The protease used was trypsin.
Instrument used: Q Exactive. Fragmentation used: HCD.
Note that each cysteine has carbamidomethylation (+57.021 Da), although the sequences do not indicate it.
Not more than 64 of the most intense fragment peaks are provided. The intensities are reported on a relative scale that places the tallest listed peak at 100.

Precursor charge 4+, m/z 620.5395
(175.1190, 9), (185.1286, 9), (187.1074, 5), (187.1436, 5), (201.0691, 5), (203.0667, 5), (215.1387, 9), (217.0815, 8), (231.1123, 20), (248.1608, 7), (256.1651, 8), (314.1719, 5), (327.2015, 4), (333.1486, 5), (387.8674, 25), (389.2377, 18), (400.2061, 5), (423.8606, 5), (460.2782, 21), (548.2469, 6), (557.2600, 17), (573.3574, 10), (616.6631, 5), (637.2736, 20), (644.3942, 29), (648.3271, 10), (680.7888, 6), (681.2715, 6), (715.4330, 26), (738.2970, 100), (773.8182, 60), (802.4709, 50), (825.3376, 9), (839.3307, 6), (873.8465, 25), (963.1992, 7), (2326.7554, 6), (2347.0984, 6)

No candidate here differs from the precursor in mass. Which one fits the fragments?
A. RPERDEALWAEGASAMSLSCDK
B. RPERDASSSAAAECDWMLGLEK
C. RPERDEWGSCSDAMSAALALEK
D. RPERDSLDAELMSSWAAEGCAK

Answer: C, RPERDEWGSCSDAMSAALALEK. Matched b and y ion counts: 0 for A, 1 for B, 12 for C and 0 for D.

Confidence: 99%
Ions assigned: 185.1286: internal AL, 203.0667: internal SD, 256.1651: internal AAL, 314.1719: internal ALE, 327.2015: internal AALA, 389.2377: y3, 460.2782: y4, 548.2469: b9-H2O++, 557.2600: b9++, 573.3574: y5, 637.2736: b10++, 644.3942: y6, 680.7888: b11++, 715.4330: y7, 738.2970: b12++, 773.8182: b13++, 802.4709: y8, 839.3307: b14++, 873.8465: b15-H2O++